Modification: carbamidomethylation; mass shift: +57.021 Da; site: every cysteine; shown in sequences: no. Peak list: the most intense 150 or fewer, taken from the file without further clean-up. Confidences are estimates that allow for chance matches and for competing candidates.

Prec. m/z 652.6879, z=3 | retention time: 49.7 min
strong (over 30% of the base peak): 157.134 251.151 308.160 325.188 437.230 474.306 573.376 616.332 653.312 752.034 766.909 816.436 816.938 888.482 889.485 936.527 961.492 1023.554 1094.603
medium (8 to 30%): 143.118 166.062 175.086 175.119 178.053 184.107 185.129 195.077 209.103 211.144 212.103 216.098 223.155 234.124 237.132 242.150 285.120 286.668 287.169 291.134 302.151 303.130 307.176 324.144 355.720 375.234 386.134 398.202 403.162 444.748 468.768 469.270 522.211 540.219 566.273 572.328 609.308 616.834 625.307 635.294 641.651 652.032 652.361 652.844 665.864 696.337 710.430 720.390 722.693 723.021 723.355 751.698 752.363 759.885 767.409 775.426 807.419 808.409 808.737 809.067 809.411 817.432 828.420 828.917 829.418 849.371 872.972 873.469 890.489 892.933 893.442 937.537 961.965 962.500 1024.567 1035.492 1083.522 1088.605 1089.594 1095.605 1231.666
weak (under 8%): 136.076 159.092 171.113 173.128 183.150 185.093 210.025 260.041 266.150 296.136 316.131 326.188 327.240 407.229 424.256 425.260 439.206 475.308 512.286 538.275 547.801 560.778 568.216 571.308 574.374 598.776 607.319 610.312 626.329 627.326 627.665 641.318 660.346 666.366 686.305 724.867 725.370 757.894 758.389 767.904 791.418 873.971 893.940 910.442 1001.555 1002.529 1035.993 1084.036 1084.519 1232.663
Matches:
1. NPLVW[Oxidation]VHASPEHVVVTR (0.90)
PTMs: oxidation on W5
Molecular formula: C89H138N26O24
Calculated monoisotopic mass: 1955.0377 Da
Share of listed intensity explained: 36%
Backbone bonds with an ion: 13 of 16
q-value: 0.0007
Protein: Inter-alpha-trypsin inhibitor heavy chain H4 (ITIH4, Q14624)
Location: 789-805
Protein's organism: Homo sapiens
Residues the ladder does not order: N1-P2, P10-E11, V15-T16
Matched peaks: 159.092 is imm W, 175.119 is y1, 184.107 is a2, 195.077 is b2-NH3, 212.103 is b2, 296.136 is HAS internal, 307.176 is b3-H2O, 308.160 is b3-NH3, 325.188 is b3, 326.188 is b3 isotope, 355.720 is y6^2, 375.234 is y3, 407.229 is b4-NH3, 424.256 is b4, 439.206 is W[Oxidation]VH internal, 468.768 is y8^2, 469.270 is y8^2 isotope, 474.306 is y4, 475.308 is y4 isotope, 512.286 is y9^2, 538.275 is VW[Oxidation]VH internal, 547.801 is y10^2, 573.376 is y5, 574.374 is y5 isotope, 607.319 is y11-H2O^2, 609.308 is b5-NH3, 610.312 is b5-NH3 isotope, 616.332 is y11^2, 616.834 is y11^2 isotope, 626.329 is b5, 627.326 is b5 isotope, 665.864 is y12^2, 666.366 is y12^2 isotope, 710.430 is y6, 757.894 is y13-H2O^2, 758.389 is y13-H2O^2 isotope, 766.909 is y13^2, 767.409 is y13^2 isotope, 791.418 is b14^2, 807.419 is y14-H2O^2, 816.436 is y14^2, 816.938 is y14^2 isotope, 817.432 is y14^2 2nd isotope, 872.972 is y15^2, 873.469 is y15^2 isotope, 873.971 is y15^2 2nd isotope, 936.527 is y8, 937.537 is y8 isotope, 1002.529 is b9-H2O, 1023.554 is y9, 1094.603 is y10, 1095.605 is y10 isotope, 1231.666 is y11, 1232.663 is y11 isotope

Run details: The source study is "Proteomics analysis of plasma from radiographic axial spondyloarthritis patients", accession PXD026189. The analysed material came from Homo sapiens. Sample conditions: material: depleted plasma; treatment: adalimumab; clinical group: axial spondyloarthritis, responder. Proteins were subjected to digestion with trypsin. The experiment used Q Exactive HF as its mass spectrometer.